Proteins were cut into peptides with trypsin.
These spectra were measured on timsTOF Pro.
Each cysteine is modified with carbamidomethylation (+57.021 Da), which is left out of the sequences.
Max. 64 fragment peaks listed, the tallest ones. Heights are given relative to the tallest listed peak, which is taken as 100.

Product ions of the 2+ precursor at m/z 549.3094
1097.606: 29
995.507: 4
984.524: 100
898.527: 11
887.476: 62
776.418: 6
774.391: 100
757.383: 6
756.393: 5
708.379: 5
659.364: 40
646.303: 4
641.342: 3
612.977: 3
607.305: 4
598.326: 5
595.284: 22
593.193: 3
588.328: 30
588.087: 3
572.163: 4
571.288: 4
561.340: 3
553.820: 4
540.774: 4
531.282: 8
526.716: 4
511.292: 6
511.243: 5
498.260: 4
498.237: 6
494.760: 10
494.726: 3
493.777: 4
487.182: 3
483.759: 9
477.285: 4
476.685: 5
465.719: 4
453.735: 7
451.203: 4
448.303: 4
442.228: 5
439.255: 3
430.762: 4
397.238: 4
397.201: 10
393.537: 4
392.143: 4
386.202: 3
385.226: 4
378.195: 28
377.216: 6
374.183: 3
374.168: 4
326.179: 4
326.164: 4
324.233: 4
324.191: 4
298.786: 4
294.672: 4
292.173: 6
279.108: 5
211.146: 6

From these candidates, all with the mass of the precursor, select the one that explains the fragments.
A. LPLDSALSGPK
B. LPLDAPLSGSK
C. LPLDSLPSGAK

LPLDAPLSGSK, candidate B. Matched b and y ions per candidate: 7 for A, 10 for B and 7 for C.

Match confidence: high, 99%
Fragment assignments: 211.15 -> b2, 294.67 -> y6++, 324.23 -> b3, 378.20 -> y4, 439.26 -> b4, 442.23 -> internal PLSGS, 483.76 -> y10-H2O++, 588.33 -> y6, 659.36 -> y7, 756.39 -> y8-H2O, 757.38 -> y8-NH3, 774.39 -> y8, 887.48 -> y9, 984.52 -> y10, 1097.61 -> prec